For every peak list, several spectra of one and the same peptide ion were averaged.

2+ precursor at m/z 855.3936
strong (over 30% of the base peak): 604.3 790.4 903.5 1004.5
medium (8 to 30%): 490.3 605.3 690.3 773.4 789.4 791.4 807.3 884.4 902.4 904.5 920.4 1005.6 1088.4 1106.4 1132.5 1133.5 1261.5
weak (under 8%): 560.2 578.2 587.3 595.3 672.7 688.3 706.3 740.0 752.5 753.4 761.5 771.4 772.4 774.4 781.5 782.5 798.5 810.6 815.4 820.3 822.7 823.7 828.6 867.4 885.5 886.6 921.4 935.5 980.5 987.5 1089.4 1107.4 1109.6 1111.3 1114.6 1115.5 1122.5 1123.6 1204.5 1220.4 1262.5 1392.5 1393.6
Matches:
#1 TSEMEQTLWNSIDR	0.99
Mods: none | Monoisotopic mass: 1708.7726 Da | Matched intensity: 74% | Cleavages seen: 7 of 13 | Residues whose order the peaks leave open: T1-M4, S11-R14
Peak labels:
m/z 490.3: y4
m/z 560.2: b5-H2O
m/z 578.2: b5
m/z 587.3: y5-NH3
m/z 604.3: y5
m/z 605.3: y5 iso1
m/z 688.3: b6-H2O
m/z 706.3: b6
m/z 772.4: y6-H2O
m/z 773.4: y6-NH3
m/z 789.4: b7-H2O
m/z 790.4: y6
m/z 791.4: y6 iso1
m/z 807.3: b7
m/z 902.4: b8-H2O
m/z 903.5: y7
m/z 904.5: y7 iso1
m/z 920.4: b8
m/z 921.4: b8 iso1
m/z 987.5: y8-NH3
m/z 1004.5: y8
m/z 1005.6: y8 iso1
m/z 1088.4: b9-H2O
m/z 1106.4: b9
m/z 1107.4: b9 iso1
m/z 1114.6: y9-H2O
m/z 1115.5: y9-NH3
m/z 1132.5: y9
m/z 1133.5: y9 iso1
m/z 1220.4: b10
m/z 1261.5: y10
m/z 1262.5: y10 iso1

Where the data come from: The specimen is from Escherichia coli. Fragmentation method: CID. Fragment m/z values are accurate only to about 0.5.